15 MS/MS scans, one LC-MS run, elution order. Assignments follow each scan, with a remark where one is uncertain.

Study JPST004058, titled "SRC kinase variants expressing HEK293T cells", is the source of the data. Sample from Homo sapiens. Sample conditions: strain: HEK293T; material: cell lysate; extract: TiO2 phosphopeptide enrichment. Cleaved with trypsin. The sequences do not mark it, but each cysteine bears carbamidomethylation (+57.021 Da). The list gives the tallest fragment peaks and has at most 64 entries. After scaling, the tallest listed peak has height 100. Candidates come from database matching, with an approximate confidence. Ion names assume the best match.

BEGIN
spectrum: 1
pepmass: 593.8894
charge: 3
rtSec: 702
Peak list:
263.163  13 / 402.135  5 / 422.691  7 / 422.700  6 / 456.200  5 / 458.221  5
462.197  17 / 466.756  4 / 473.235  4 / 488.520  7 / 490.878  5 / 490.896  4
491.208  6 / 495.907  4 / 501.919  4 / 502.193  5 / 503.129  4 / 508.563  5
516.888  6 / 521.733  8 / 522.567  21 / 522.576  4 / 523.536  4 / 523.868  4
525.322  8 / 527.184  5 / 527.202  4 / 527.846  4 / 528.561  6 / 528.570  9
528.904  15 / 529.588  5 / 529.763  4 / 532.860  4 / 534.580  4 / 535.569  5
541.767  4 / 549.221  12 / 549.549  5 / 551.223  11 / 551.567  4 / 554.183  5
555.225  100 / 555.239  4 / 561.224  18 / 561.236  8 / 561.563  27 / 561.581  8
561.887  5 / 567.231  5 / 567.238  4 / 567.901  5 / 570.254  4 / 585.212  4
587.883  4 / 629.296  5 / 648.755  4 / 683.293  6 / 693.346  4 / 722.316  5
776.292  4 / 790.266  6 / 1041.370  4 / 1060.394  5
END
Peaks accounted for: no ion series assigned
Possible sequences: unknown

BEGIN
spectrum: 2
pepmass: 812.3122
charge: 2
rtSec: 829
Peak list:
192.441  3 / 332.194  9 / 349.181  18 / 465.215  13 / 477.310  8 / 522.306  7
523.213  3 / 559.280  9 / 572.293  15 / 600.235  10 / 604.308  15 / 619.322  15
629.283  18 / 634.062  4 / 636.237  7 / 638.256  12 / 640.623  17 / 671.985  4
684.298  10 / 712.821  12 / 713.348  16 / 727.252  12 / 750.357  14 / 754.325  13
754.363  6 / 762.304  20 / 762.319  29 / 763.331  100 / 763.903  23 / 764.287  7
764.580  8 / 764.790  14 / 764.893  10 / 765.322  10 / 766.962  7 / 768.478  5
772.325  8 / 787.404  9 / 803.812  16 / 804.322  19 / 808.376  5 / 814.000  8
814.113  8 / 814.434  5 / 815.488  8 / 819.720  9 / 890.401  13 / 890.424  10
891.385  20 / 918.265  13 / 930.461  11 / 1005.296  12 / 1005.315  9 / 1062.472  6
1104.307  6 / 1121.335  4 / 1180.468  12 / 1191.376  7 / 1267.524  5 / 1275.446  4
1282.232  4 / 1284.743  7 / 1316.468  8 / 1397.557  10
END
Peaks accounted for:
y6	636.237
y8 +DS[+79.9663]	918.265
y9 +S	1005.296
y11 +AD	1191.376
b5	619.322
b9^2	523.213
b11 +DD	1275.446
b8-H3PO4	890.401
precursor-H3PO4^2	763.331
precursor-NH3^2	803.812
Possible sequences:
#1 RLYADSDS[+79.9663]GDDSDK [very low, 15%]
#2 RLYADS[+79.9663]DSGDDSDK [very low, 10%]
#3 other [medium, 75%]

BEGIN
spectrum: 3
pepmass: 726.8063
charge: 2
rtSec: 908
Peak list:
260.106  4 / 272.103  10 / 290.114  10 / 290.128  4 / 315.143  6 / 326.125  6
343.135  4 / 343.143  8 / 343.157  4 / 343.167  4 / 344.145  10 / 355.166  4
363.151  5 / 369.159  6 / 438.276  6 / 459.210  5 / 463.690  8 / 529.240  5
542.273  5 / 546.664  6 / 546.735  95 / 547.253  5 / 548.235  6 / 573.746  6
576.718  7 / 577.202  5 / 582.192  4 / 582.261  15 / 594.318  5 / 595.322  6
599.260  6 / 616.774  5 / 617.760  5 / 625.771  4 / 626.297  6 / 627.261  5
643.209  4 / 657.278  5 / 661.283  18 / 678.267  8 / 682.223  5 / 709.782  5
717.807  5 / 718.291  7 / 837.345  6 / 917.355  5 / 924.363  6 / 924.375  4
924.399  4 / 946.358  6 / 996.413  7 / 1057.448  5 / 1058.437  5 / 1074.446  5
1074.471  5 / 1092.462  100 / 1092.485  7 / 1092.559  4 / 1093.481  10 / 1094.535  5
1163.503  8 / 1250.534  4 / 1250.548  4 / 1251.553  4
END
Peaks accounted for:
y6	594.318
y7 +Y[+79.9663]	837.345
y8 +S	924.375
y10 +PA	1092.462
y10^2	546.735
y11 +A	1163.503
y11^2	582.261
y12 +S	1250.534
y12^2	625.771
y13^2 +A	661.283
b3 +MAS	290.114
b6 +APA	529.240
y10-H2O	1074.446
y11-NH3^2	573.746
y12-H2O^2	616.774
b3-H2O	272.103
b4-H2O	343.143
precursor-H2O^2	717.807
precursor-NH3^2	718.291
Possible sequences:
#1 MASAPASY[+79.9663]GSTTTK [high, 99%]
From protein: Sec1 family domain-containing protein 1 (SCFD1, Q8WVM8); Order taken from the database: P5-A6, G9-K14

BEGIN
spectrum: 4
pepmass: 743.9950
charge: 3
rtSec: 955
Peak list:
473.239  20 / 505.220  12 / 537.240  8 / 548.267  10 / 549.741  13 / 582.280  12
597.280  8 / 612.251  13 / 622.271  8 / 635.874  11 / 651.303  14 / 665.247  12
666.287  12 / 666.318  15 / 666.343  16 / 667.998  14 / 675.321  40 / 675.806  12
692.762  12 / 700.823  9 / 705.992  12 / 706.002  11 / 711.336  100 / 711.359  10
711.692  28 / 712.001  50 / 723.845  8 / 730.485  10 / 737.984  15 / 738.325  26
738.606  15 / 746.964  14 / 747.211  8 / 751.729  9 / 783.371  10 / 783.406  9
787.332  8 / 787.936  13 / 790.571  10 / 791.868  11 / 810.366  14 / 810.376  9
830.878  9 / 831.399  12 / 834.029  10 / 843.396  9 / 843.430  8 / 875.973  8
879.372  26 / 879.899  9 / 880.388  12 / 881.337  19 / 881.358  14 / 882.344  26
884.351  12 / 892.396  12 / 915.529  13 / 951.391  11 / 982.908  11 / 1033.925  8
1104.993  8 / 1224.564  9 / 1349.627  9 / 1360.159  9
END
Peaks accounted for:
y9	881.337
y10^2 +K	505.220
y12^2 +FS	622.271
y16^2	787.332
y18^2 +PS	879.372
b5	473.239
b9	843.396
b14	1349.627
b14^2	675.321
b15^2 +P	723.845
y9-H3PO4	783.371
b14-H2O^2	666.318
b22-NH3^2	1033.925
precursor-H3PO4^3	711.336
precursor-H2O^3	737.984
precursor-NH3^3	738.325
Possible sequences:
#1 DAASKPSGEGSFSKPGDGGS[+79.9663]PSK [low, 60%]
#2 DAASKPSGEGSFSKPGDGGSPS[+79.9663]K [very low, 20%]
#3 other [very low, 20%]

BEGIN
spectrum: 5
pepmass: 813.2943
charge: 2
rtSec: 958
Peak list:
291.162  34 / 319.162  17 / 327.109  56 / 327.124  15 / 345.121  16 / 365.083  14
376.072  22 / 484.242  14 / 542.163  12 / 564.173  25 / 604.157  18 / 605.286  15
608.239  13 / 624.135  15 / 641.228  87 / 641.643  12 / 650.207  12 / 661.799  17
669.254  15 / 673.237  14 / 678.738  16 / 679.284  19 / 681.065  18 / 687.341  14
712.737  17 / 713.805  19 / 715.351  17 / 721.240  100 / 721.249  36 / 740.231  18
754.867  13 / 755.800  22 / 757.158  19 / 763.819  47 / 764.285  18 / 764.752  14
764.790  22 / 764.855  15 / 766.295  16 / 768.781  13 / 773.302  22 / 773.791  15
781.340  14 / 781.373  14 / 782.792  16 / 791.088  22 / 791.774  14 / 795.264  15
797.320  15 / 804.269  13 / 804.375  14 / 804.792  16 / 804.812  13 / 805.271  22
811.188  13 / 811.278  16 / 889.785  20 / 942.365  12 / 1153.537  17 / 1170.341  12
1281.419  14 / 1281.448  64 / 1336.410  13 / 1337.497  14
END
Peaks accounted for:
y3 +GSK	291.162
y7	781.340
y10 +PY[+79.9663]C	1281.448
y10^2	641.228
y11^2 +C	721.240
y12^2 +S	764.752
b3 +PSC	345.121
y11-NH3^2	712.737
b3-H2O	327.109
precursor-H3PO4^2	764.285
precursor-H2O^2	804.269
precursor-H3PO4^2 M+1	764.790
Possible sequences:
#1 PSCPY[+79.9663]CCCAVGSK [low, 40%]
#2 other [low, 60%]

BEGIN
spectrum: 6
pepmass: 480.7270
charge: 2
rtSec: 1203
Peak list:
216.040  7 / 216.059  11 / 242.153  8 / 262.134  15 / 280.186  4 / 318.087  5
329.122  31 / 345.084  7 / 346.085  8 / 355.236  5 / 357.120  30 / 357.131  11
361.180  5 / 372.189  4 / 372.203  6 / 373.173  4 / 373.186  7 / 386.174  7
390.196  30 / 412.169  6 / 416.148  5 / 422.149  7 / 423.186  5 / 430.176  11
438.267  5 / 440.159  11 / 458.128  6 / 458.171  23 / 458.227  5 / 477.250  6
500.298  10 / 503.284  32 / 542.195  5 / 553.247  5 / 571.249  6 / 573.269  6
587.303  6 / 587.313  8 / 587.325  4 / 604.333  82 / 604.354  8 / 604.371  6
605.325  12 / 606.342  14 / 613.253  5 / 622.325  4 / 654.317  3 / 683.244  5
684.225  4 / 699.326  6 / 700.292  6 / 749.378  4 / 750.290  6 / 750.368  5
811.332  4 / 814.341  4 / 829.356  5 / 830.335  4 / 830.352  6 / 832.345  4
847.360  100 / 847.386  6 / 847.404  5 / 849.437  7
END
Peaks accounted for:
y3 +QDK	390.196
y4 +L	503.284
y5 +T	604.333
y6 +Y[+79.9663]	847.360
b2 +LY[+79.9663]	357.120
b3 +T	458.171
b4 +L	571.249
b6 +QD	814.341
y3-H2O	372.189
y3-NH3	373.173
y5-NH3	587.303
y6-H2O	829.356
y6-NH3	830.335
b3-H2O	440.159
b4-H2O	553.247
a2	329.122
a3	430.176
int. Y[+79.9663]T	345.084
int. TLQD	458.227
Possible sequences:
#1 LY[+79.9663]TLQDK [high, 99%]
From protein: Fatty acid synthase (FASN, P49327); Order taken from the database: Q5-D6

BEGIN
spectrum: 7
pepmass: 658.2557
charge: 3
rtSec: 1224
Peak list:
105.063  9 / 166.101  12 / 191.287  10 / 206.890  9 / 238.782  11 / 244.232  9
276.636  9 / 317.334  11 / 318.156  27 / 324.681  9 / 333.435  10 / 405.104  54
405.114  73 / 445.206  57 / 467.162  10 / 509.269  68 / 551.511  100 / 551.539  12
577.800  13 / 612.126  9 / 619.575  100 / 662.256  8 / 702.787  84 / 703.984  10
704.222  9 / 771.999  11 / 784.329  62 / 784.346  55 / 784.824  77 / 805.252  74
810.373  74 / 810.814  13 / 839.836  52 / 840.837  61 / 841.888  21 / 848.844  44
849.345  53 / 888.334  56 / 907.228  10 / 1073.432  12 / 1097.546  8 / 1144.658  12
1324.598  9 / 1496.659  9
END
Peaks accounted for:
y4	509.269
y10^2	702.787
y11^2 +Y	784.329
y12^2 +E	848.844
y13^3 +C	619.575
b3 +DCE	405.104
y12-H2O^2	839.836
y11^2 M+1	784.824
y12^2 M+1	849.345
Possible sequences:
#1 DCEYCQY[+79.9663]HVQAQYK as its M+1 isotope [low, 60%]
#2 other [low, 40%]

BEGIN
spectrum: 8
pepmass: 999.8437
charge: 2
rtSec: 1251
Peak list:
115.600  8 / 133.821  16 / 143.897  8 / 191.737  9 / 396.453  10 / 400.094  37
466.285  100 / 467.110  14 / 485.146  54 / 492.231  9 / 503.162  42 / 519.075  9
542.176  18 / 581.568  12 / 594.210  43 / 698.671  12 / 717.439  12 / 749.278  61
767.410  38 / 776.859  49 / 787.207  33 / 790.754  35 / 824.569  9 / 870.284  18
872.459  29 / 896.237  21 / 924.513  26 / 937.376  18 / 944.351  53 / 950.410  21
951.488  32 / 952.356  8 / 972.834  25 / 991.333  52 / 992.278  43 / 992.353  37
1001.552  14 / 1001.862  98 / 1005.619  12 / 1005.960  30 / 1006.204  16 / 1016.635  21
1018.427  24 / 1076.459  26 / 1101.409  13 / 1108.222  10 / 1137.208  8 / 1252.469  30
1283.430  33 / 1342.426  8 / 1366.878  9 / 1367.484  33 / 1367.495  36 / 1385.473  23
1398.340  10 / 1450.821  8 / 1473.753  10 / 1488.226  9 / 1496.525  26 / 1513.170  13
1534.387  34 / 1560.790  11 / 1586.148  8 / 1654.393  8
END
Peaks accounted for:
y4	466.285
y8	1252.469
y9 +D	1367.484
y10 +E	1496.525
y11^2 +Y[+79.9663]	870.284
b4	503.162
b4-H2O	485.146
precursor-NH3^2	991.333
Possible sequences:
#1 STAY[+79.9663]EDY[+79.9663]Y[+79.9663]YHPPPR [very low, 25%]
#2 STAY[+79.9663]EDY[+79.9663]YY[+79.9663]HPPPR [very low, 15%]
#3 STAY[+79.9663]EDYY[+79.9663]Y[+79.9663]HPPPR [very low, 10%]
#4 other [low, 50%]

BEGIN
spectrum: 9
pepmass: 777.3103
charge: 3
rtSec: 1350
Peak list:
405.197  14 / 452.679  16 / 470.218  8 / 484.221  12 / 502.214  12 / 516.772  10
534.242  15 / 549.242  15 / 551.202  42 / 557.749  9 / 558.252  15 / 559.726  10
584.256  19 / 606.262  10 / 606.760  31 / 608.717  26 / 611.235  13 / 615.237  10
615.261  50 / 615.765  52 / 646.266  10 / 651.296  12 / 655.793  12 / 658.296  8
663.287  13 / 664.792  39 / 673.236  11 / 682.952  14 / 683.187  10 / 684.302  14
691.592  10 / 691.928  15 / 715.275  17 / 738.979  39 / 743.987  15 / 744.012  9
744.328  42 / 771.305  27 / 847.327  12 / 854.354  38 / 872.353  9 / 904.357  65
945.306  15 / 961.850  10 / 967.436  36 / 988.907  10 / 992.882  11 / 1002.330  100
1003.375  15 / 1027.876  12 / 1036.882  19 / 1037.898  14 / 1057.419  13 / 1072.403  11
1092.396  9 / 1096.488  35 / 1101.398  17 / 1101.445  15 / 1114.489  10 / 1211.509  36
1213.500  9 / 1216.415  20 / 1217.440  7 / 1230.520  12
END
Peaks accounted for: no ion series assigned
Possible sequences: not identified

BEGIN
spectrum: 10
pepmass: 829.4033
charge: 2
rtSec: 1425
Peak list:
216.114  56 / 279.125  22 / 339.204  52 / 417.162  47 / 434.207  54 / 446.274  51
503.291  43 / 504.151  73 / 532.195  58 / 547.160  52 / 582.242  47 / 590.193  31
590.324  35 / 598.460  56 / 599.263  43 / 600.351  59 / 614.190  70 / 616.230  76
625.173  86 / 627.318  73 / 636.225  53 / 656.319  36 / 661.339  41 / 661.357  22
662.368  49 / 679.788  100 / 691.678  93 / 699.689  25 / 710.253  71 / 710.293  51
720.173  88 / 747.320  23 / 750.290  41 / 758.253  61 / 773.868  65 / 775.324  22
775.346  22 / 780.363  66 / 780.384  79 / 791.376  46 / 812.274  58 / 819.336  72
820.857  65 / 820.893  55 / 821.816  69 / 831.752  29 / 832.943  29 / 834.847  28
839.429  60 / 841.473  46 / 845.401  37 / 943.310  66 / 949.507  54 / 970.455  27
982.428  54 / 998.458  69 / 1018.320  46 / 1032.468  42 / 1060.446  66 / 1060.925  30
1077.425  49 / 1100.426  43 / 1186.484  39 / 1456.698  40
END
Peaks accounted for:
y4	446.274
y5 +G	503.291
y6 +S	590.324
y7 +A	661.357
b3 +PLQ	339.204
b4 +Y[+79.9663]	582.242
b5 +Q	710.293
precursor-NH3^2	820.893
Possible sequences:
#1 PLQY[+79.9663]QSTVASGTVAR [medium, 70%]
#2 PLQYQS[+79.9663]TVASGTVAR [very low, 5%]
#3 other [very low, 25%]

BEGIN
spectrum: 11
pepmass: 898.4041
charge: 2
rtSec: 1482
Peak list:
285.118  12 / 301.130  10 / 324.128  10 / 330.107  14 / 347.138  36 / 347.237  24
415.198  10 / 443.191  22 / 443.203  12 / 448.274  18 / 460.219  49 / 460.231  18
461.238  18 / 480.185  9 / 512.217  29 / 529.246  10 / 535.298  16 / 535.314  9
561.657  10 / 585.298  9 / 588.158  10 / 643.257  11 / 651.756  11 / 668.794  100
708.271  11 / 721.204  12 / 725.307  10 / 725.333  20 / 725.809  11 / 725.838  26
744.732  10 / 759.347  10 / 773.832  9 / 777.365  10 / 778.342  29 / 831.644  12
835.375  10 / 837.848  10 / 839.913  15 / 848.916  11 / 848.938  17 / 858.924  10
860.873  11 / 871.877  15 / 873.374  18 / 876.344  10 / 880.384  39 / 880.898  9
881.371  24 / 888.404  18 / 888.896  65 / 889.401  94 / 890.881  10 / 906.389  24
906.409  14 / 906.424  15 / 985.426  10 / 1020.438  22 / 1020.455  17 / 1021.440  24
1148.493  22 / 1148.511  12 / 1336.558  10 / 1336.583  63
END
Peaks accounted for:
y4	448.274
y5 +S	535.314
y6 +Y[+79.9663]	778.342
y7 +Q	906.389
y8 +N	1020.438
y9 +Q	1148.493
y11 +ST	1336.583
y11^2	668.794
y12^2 +I	725.333
b3 +QSM	347.138
b4 +I	460.219
y7-H2O	888.404
b3-NH3	330.107
b4-NH3	443.191
b5-H2O	529.246
b7-NH3	759.347
b8-NH3	873.374
precursor-H2O^2	889.401
y12^2 M+1	725.838
y8 M+1	1021.440
Possible sequences:
#1 QSMISTQNQY[+79.9663]STLSK [fairly high, 95%]
From protein: Serine/threonine-protein kinase N2 (PKN2, Q16513); Order taken from the database: Q1-M3, S5-T6, T12-K15

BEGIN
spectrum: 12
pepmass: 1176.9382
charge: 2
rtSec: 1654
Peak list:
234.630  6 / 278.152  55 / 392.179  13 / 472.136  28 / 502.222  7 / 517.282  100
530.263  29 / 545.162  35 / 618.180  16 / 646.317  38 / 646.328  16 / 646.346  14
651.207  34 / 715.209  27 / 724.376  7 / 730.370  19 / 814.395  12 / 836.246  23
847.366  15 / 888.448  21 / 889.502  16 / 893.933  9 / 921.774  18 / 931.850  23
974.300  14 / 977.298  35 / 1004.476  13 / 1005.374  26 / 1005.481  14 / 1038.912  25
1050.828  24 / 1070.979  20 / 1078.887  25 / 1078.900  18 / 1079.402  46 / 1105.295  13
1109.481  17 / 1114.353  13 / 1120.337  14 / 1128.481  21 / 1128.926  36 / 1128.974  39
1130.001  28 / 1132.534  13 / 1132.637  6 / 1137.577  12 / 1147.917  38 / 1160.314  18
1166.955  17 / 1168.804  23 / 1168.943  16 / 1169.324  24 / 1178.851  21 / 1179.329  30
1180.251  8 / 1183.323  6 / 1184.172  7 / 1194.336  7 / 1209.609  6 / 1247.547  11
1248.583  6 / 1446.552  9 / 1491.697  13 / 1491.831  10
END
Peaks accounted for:
y2 +MK	278.152
y5 +PAA	517.282
y6 +E	646.328
y8 +EI	888.448
y10 +ED	1132.534
y11 +D	1247.547
b5	618.180
b8 +DED	977.298
b6-H2O	715.209
Possible sequences:
#1 EEDDEDEDEDEDEIEPAAMK [fairly high, 90%]
From protein: Nucleolin (NCL, P19338); Order taken from the database: E1-E5, D6-D8, E11-D12, E13-I14, P16-A18, M19-K20

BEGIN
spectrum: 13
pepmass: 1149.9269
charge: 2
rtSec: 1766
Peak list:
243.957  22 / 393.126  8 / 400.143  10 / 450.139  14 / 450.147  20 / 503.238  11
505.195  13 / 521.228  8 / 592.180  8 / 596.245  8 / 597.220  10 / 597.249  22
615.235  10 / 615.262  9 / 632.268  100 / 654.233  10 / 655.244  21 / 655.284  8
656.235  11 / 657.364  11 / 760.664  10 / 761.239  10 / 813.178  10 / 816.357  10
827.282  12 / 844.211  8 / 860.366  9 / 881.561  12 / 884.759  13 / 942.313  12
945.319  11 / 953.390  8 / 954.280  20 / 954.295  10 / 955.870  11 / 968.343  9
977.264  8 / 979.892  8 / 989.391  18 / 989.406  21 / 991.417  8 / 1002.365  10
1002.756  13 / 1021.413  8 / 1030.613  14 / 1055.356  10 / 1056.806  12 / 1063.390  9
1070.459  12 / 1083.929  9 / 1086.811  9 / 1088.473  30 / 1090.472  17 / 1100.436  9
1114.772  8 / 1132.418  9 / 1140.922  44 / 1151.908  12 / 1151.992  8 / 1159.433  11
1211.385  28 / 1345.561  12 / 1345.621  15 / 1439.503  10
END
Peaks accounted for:
y4	393.126
y5 +G	450.147
y6 +F	597.220
y7 +G	654.233
y9 +GY[+79.9663]	954.280
y11 +QE	1211.385
y13 +EV	1439.503
b7	632.268
b9 +PM	860.366
b10 +E	989.406
b11 +V	1088.473
b13 +QE	1345.561
b5-NH3	400.143
b7-NH3	615.235
b11-H2O	1070.459
precursor-H2O^2	1140.922
Possible sequences:
#1 QGSGSSQPMEVQEGY[+79.9663]GFGSGDD [fairly high, 90%]
From protein: Transcription intermediary factor 1-beta (TRIM28, Q13263); Order taken from the database: Q1-Q7, P8-M9, Q12-E13, G14-Y15, S19-D22

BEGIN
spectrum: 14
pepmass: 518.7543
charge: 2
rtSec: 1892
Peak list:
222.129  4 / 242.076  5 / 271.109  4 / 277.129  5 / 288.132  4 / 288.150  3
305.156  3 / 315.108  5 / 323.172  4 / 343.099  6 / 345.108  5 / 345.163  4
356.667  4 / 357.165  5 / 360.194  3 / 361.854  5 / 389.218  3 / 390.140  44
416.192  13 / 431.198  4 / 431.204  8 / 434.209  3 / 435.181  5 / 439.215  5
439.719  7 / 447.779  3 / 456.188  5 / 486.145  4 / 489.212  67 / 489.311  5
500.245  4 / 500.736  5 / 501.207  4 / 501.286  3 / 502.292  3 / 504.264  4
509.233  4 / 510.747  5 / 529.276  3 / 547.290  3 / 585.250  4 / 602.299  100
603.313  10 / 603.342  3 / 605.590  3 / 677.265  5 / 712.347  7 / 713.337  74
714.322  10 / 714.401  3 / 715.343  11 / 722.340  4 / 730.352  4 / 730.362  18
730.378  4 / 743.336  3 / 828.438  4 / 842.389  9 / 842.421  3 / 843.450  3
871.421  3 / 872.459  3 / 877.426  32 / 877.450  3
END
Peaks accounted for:
y2 +Y[+79.9663]K	390.140
y3 +V	489.212
y4 +I	602.299
y5 +Q	730.352
y6 +F	877.426
y6^2	439.215
b4	434.209
b5 +I	547.290
y5-NH3	713.337
y5-NH3^2	357.165
b3-H2O	288.132
b4-H2O	416.192
b5-H2O	529.276
int. FQI	389.218
int. IVY[+79.9663]	456.188
y6^2 M+1	439.719
Possible sequences:
#1 GTFQIVY[+79.9663]K as its M+1 isotope [high, 98%]
From protein: THUMP domain-containing protein 1 (THUMPD1, Q9NXG2); Order taken from the database: G1-T2, Y7-K8

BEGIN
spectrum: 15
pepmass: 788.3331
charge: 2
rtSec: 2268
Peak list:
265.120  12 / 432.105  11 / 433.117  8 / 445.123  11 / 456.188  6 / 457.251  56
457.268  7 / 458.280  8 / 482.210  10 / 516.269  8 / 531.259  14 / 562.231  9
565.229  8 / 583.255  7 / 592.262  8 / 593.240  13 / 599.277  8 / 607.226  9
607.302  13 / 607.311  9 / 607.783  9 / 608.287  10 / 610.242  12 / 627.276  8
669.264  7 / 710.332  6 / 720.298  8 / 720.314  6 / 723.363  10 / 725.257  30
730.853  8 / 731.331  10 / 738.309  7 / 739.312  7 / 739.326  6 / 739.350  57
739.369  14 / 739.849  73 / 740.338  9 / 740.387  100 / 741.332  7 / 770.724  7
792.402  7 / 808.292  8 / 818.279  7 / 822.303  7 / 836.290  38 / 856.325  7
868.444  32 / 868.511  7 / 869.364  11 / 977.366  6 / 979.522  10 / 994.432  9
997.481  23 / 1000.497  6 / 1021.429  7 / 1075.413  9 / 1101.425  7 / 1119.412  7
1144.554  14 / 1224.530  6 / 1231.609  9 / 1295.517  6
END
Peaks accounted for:
y4	457.251
y6 +PW	740.387
y7 +Q	868.444
y8 +E	997.481
y9 +F	1144.554
b2 +TY	265.120
b6	836.290
b8 +PW	1119.412
y6-NH3	723.363
y10-H3PO4^2	607.302
b5-H3PO4	610.242
b6-H3PO4	738.309
b6-H2O	818.279
b8-H3PO4	1021.429
b8-H2O	1101.425
a6	808.292
precursor-H3PO4^2	739.350
precursor-H3PO4^2 M+1	739.849
Possible sequences:
#1 TYS[+79.9663]FEQPWPNAR [fairly high, 95%]
From protein: Partitioning defective 3 homolog (PARD3, Q8TEW0); Order taken from the database: T1-Y2, P7-W8, P9-R12